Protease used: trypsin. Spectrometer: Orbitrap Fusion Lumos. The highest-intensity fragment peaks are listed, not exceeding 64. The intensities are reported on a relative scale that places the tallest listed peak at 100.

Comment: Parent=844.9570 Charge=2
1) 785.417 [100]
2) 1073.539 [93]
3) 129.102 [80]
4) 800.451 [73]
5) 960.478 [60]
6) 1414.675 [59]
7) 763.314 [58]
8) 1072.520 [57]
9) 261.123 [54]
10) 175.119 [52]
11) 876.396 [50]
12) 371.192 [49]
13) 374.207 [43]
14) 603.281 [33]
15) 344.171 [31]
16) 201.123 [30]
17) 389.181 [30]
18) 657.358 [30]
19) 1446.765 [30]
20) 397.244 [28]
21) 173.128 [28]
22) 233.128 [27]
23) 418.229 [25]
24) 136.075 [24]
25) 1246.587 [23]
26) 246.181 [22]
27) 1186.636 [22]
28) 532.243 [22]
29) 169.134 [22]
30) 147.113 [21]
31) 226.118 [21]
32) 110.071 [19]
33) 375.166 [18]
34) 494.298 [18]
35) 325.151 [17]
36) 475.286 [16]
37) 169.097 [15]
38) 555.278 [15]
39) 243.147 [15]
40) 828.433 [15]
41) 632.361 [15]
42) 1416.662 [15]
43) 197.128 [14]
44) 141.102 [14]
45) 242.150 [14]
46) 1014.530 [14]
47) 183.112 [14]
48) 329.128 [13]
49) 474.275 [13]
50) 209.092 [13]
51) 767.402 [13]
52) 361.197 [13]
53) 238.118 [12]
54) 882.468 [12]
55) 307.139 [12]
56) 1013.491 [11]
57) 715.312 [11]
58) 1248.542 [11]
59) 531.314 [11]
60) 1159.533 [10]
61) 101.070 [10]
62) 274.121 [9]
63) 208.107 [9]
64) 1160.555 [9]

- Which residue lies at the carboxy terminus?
  That is lysine (K).

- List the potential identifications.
  KNPYLIC(cam)PATIGDVK, probability 0.99

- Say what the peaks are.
  129.102 (y1-18); 800.451 (y8); 960.478 (y9); 1446.765 (y13); 418.229 (y4); 136.075 (imm(Y)); 246.181 (y2); 147.113 (y1); 226.118 (b2-17); 243.147 (b2); 632.361 (y6); 531.314 (y5)

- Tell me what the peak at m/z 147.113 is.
  The peak at m/z 147.113 is the ion y1, which here means the last residue (K), charge 1+.

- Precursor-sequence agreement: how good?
  From the calculated m/z, 844.9556, an error of +1.6 ppm follows.